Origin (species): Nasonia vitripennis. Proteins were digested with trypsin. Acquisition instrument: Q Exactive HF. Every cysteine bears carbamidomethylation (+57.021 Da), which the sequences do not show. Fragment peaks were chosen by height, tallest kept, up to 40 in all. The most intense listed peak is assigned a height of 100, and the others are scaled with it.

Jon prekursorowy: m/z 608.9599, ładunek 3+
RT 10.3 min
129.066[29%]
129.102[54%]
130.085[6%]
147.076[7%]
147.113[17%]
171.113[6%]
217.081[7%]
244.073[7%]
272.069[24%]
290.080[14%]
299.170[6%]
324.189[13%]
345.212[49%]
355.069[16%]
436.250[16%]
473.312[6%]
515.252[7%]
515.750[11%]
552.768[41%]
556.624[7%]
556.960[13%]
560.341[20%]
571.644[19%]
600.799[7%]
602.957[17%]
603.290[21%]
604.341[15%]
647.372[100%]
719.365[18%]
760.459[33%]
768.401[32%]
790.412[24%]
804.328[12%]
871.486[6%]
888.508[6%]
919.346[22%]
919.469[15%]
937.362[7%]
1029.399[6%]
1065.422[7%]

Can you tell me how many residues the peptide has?
It contains 16 residues.

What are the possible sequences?
ECSEKSTDQLSSKPTK
Reliability: 99%
Other candidates: none

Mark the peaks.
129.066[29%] [?]
129.102[54%] [y1-H2O]
130.085[6%] [y1-NH3]
147.076[7%] [?]
147.113[17%] [y1]
171.113[6%] [?]
217.081[7%] [int SE]
244.073[7%] [?]
272.069[24%] [b2-H2O]
290.080[14%] [b2]
299.170[6%] [?]
324.189[13%] [y6^2+]
345.212[49%] [y3]
355.069[16%] [?]
436.250[16%] [y8-NH3^2+]
473.312[6%] [y4]
515.252[7%] [?]
515.750[11%] [?]
552.768[41%] [?]
556.624[7%] [?]
556.960[13%] [?]
560.341[20%] [y5]
571.644[19%] [?]
600.799[7%] [?]
602.957[17%] [p-H2O^3+]
603.290[21%] [p-NH3^3+]
604.341[15%] [?]
647.372[100%] [y6]
719.365[18%] [?]
760.459[33%] [y7]
768.401[32%] [y14^2+]
790.412[24%] [?]
804.328[12%] [b7-H2O]
871.486[6%] [y8-NH3]
888.508[6%] [y8]
919.346[22%] [b8-H2O]
919.469[15%] [?]
937.362[7%] [b8]
1029.399[6%] [?]
1065.422[7%] [b9]

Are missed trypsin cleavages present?
The count is 1, after K5.

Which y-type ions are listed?
y1, y3, y4, y5, y6, y7, y8 and y14.

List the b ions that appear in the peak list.
b2, b8 and b9.